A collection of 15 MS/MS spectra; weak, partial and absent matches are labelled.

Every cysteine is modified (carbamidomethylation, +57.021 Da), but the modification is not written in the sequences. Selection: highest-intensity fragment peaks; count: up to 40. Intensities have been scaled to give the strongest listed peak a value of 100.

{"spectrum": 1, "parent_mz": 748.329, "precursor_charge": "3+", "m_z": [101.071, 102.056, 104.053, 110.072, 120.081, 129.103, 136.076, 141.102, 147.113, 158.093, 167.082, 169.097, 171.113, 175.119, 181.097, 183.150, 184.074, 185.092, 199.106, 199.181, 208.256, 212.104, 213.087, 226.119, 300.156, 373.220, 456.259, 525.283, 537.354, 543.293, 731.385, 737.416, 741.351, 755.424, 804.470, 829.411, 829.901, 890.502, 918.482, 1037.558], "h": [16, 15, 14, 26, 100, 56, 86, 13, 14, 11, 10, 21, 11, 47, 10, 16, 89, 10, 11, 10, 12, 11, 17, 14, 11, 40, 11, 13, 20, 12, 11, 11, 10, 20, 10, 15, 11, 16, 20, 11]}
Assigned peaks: nothing assigned
Possible sequences: unidentified

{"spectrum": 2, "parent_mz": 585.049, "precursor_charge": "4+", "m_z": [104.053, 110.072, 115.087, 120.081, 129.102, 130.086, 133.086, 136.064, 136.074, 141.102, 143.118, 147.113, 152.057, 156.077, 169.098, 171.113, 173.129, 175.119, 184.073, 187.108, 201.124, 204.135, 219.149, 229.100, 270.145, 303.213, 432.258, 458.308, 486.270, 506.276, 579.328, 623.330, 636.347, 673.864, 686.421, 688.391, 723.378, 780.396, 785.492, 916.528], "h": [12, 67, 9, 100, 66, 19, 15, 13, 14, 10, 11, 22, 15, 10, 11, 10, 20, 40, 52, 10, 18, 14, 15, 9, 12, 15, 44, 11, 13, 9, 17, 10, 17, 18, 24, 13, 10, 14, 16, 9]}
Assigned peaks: nothing assigned
Possible sequences: not identified

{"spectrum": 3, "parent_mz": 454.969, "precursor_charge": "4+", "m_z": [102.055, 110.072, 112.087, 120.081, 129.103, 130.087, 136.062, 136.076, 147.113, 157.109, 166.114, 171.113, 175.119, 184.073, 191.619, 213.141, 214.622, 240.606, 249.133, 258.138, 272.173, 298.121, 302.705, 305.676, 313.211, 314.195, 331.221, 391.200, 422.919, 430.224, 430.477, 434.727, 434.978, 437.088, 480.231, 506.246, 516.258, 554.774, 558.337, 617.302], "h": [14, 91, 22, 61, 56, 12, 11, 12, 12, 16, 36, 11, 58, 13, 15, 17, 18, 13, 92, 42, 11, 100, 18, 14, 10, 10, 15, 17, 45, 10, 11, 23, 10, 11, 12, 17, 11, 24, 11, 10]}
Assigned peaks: {"b4^2+": 298.121, "b4-H3PO4^2+": 249.133, "F immonium": 120.081, "y1": 175.119, "y4-H2O^2+": 258.138, "y2^2+": 166.114, "y9^2+": 554.774, "R-NH3 immonium": 112.087, "y3-H2O^2+": 214.622, "y8^2+": 506.246, "y6^2+": 391.200, "b2^2+": 157.109, "y2": 331.221, "b3-H3PO4^2+": 191.619, "E immonium": 102.055, "b5-H3PO4^2+": 305.676, "b3^2+": 240.606, "prec-H3PO4^4+ isotope": 430.477, "y4-NH3": 516.258, "b2": 313.211, "y2-NH3": 314.195, "prec-H3PO4^4+": 430.224, "y5-NH3": 617.302}
Possible sequences: {"RRS(ph)DLPTEFTSDRR selected as M+1": "99%"}

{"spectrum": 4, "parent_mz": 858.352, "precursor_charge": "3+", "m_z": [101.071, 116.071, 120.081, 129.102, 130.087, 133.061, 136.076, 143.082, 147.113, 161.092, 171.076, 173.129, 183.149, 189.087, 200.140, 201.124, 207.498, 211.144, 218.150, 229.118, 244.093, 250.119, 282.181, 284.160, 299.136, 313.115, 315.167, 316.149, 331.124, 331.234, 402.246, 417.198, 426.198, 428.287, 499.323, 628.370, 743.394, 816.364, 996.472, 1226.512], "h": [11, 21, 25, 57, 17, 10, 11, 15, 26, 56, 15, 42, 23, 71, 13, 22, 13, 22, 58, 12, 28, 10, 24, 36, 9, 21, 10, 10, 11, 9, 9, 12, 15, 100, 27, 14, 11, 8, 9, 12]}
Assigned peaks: nothing assigned
Possible sequences: not identified

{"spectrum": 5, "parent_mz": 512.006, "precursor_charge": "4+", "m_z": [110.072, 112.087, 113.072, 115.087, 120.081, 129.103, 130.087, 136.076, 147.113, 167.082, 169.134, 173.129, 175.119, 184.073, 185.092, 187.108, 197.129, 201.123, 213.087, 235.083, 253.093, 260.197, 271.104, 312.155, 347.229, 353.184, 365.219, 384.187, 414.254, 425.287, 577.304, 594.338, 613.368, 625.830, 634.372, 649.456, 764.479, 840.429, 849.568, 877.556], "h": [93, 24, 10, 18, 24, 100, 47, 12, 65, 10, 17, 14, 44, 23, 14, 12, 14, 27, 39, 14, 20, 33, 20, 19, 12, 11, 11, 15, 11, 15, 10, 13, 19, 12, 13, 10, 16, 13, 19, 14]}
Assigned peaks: nothing assigned
Possible sequences: no peptide assigned

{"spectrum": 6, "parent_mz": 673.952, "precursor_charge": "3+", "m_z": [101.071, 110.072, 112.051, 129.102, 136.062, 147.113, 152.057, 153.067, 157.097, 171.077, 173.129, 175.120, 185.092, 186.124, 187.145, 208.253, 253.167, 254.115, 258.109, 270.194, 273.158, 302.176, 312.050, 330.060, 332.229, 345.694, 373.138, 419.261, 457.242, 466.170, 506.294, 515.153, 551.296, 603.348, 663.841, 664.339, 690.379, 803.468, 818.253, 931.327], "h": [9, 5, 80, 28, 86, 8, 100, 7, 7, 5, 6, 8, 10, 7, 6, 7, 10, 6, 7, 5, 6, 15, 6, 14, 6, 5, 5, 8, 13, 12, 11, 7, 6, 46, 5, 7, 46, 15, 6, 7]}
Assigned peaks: {"y6": 603.348, "y7": 690.379, "y1-H2O": 129.102, "y6^2+": 302.176, "y8": 803.468, "PSSGK internal": 457.242, "b9-H3PO4^2+": 466.170, "y5": 506.294, "y4": 419.261, "y1": 147.113, "b9-H3PO4": 931.327, "b9^2+": 515.153, "y3": 332.229, "SGK internal": 273.158, "H immonium": 110.072, "b7-H3PO4^2+": 373.138, "y7^2+": 345.694}
Possible sequences: {"LGSS(ph)HS(ph)NADSTLSPSSGKK": "35%", "LGS(ph)SHS(ph)NADSTLSPSSGKK": "30%", "LGS(ph)S(ph)HSNADSTLSPSSGKK": "25%"}

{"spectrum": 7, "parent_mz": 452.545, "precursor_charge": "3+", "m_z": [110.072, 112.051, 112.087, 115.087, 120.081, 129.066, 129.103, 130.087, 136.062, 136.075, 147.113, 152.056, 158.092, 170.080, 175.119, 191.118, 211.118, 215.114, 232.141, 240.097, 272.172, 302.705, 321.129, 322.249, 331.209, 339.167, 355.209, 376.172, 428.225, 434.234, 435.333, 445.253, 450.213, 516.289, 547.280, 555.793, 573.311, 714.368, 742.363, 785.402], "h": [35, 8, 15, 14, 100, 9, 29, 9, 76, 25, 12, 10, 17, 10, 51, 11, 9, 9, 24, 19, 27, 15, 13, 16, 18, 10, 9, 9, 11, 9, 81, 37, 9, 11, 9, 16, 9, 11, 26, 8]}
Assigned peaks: {"F immonium": 120.081, "y1": 175.119, "y4": 445.253, "b8-H3PO4": 742.363, "y2": 232.141, "y3": 331.209, "y1-NH3": 158.092, "y12-H3PO4^2+": 555.793, "R-NH3 immonium": 112.087, "y5": 516.289, "a2": 191.118, "y4-NH3": 428.225, "GA internal": 129.066, "y6": 573.311, "y2-NH3": 215.114}
Possible sequences: {"FARPGS(ph)SGANVGR": "50%", "FARPGSS(ph)GANVGR": "50%"}

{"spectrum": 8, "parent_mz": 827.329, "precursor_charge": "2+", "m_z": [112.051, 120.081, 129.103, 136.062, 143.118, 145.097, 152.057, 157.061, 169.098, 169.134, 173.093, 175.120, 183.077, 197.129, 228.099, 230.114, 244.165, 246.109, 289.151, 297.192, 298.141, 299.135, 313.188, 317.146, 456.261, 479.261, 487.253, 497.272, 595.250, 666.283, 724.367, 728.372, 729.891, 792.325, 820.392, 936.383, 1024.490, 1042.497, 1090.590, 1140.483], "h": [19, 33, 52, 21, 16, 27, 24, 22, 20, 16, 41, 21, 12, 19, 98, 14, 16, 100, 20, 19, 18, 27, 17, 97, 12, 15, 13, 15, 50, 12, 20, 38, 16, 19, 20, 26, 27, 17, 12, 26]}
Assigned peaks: {"b3": 246.109, "b3-H2O": 228.099, "b4": 317.146, "y1-H2O": 129.103, "y5": 595.250, "F immonium": 120.081, "b4-H2O": 299.135, "y10-H3PO4": 936.383, "y12-H3PO4": 1140.483, "b2-H2O": 157.061, "a4": 289.151, "AP internal": 169.098, "y8-H2O": 792.325, "y3-H3PO4": 313.188, "y2": 244.165, "y5-H3PO4": 497.272, "SAA internal": 230.114, "y6": 666.283}
Possible sequences: {"SSAAVGFGS(ph)GSAPSS(ph)PK": "50%", "SSAAVGFGSGS(ph)APSS(ph)PK": "45%"}

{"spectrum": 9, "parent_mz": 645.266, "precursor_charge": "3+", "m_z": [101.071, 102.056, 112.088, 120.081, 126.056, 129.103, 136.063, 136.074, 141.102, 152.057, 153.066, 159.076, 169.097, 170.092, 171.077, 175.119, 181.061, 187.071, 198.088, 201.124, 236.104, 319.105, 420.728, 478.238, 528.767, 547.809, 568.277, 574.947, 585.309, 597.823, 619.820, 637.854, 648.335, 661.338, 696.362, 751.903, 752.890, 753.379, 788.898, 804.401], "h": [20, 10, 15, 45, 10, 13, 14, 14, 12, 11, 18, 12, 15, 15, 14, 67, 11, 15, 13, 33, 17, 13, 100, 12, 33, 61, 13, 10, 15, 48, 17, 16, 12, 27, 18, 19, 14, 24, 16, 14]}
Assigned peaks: {"y6^2+": 420.728, "y1": 175.119, "F immonium": 120.081, "y8^2+": 528.767, "a1": 101.071, "y10-H3PO4^2+": 619.820, "R-NH3 immonium": 112.088, "y9^2+": 585.309, "b2-H3PO4": 198.088, "y7^2+": 478.238}
Possible sequences: {"QS(ph)SNTS(ph)LTDFNTFRR": "50%", "QSS(ph)NTS(ph)LTDFNTFRR": "30%", "QSSNT(ph)S(ph)LTDFNTFRR": "10%", "something else": "10%"}

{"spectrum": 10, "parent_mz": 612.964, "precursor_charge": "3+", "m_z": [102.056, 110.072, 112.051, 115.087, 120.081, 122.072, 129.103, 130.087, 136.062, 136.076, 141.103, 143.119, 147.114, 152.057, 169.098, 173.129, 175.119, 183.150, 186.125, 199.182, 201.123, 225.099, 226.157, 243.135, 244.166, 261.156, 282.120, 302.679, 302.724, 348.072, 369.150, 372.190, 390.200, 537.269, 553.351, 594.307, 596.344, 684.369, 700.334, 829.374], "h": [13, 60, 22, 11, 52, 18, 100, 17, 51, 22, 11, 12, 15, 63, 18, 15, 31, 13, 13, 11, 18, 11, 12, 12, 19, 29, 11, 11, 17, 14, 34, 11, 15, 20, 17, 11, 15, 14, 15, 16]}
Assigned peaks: {"y1-H2O": 129.103, "F immonium": 120.081, "y3": 261.156, "Y immonium": 136.076, "y5": 537.269, "b2-NH3": 169.098, "y1-NH3": 130.087, "y7": 829.374, "y1": 147.114, "y4": 390.200, "y6": 700.334, "b7-H3PO4": 684.369, "E immonium": 102.056, "b2": 186.125, "y4-H2O": 372.190}
Possible sequences: {"GKSQTS(ph)LLIEYFEGGK": "45%", "GKS(ph)QTSLLIEYFEGGK": "30%", "GKSQT(ph)SLLIEYFEGGK": "20%"}

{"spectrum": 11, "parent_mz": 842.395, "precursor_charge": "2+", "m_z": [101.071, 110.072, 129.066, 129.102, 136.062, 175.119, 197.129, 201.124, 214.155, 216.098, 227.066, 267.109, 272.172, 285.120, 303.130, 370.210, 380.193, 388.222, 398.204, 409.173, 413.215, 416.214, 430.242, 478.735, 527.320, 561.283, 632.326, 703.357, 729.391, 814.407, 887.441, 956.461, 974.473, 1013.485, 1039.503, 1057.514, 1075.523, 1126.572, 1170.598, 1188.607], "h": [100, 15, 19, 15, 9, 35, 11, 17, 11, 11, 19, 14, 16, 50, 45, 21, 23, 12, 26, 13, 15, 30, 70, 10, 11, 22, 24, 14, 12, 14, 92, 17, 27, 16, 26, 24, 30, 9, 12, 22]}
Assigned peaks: {"Q immonium": 101.071, "y9": 887.441, "y4": 430.242, "b3-H2O": 285.120, "b3": 303.130, "y1": 175.119, "b4": 416.214, "b4-H2O": 398.204, "y11-H3PO4": 1057.514, "y5": 561.283, "y10-H3PO4": 956.461, "y4-NH3": 413.215, "y7": 703.357, "y12-H3PO4": 1170.598, "a4": 388.222, "SQ internal": 216.098, "y10-H3PO4^2+": 478.735}
Possible sequences: {"SSQILTS(ph)PSAAMPSAR": "90%", "SSQILT(ph)SPSAAMPSAR": "10%"}

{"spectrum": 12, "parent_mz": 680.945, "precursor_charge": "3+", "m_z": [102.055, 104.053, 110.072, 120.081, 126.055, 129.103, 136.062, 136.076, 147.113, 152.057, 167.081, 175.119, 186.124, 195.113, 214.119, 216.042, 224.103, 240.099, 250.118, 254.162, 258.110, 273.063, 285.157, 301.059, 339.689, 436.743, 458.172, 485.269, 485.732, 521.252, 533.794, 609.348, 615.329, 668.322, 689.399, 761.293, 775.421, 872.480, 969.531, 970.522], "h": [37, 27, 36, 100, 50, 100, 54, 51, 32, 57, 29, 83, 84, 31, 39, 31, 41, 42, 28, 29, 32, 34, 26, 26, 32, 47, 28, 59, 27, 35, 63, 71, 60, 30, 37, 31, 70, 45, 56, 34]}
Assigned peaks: nothing assigned
Possible sequences: none found

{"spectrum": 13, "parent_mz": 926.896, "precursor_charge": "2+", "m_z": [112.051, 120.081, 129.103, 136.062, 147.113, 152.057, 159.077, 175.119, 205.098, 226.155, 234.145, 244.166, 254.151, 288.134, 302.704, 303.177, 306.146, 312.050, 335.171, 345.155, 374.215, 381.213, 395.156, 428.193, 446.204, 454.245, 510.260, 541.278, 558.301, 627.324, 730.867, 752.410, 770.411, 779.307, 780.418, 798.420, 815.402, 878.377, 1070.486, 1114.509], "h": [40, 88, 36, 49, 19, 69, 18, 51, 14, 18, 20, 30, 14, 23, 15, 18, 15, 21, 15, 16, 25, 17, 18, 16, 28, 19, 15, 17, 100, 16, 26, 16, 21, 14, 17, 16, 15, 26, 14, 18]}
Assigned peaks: {"y5": 558.301, "F immonium": 120.081, "y1": 175.119, "b5-H2O": 446.204, "y3": 374.215, "b3-H2O": 288.134, "y2": 303.177, "b2": 159.077, "y5-NH3": 541.278, "y6-H3PO4": 627.324, "b4-H2O": 345.155, "y8-H3PO4": 815.402, "b3": 306.146, "GF internal": 205.098}
Possible sequences: {"TGFGTLSEM(ox)STS(ph)PSAQR": "90%", "TGFGTLSEM(ox)S(ph)TSPSAQR": "5%"}

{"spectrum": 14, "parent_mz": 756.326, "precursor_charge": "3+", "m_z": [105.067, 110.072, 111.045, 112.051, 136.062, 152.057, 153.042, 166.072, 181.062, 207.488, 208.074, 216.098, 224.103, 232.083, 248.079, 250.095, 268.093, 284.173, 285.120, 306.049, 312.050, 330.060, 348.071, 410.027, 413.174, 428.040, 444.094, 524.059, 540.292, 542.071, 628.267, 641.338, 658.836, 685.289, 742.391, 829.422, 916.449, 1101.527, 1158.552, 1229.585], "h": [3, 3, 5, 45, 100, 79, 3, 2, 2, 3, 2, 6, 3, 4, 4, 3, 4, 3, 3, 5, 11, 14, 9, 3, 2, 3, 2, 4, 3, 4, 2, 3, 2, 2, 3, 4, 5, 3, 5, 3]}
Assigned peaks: nothing assigned
Possible sequences: not identified

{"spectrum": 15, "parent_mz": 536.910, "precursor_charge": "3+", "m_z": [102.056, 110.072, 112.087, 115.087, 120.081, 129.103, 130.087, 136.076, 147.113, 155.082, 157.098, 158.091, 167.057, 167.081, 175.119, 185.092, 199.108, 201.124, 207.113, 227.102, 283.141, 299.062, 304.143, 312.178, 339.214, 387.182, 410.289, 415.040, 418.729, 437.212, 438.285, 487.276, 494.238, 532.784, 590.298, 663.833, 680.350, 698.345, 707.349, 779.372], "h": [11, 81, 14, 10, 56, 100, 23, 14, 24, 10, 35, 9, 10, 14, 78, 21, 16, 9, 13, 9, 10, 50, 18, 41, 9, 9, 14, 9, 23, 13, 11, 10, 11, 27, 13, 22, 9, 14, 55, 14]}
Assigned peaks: {"H immonium": 110.072, "y1": 175.119, "F immonium": 120.081, "y12-H3PO4^2+": 707.349, "y2": 312.178, "a2": 157.098, "y9-H3PO4^2+": 532.784, "y7-H3PO4^2+": 418.729, "y11-H3PO4^2+": 663.833, "b2": 185.092, "R-NH3 immonium": 112.087, "b2-H2O": 167.081, "y10-H3PO4^2+": 590.298, "E immonium": 102.056, "y6-H3PO4": 680.350, "y1-NH3": 158.091}
Possible sequences: {"PSFDLDRLS(ph)GEHR": "99%"}

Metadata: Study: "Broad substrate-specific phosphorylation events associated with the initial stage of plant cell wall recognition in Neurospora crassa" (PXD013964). The sample was taken from Neurospora crassa. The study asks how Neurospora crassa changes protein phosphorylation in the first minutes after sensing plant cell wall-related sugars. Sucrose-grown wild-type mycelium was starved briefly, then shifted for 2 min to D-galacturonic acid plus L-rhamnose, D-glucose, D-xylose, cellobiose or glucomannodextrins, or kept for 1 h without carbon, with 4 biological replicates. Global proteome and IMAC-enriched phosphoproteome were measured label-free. What were the spectra measured on? Q Exactive.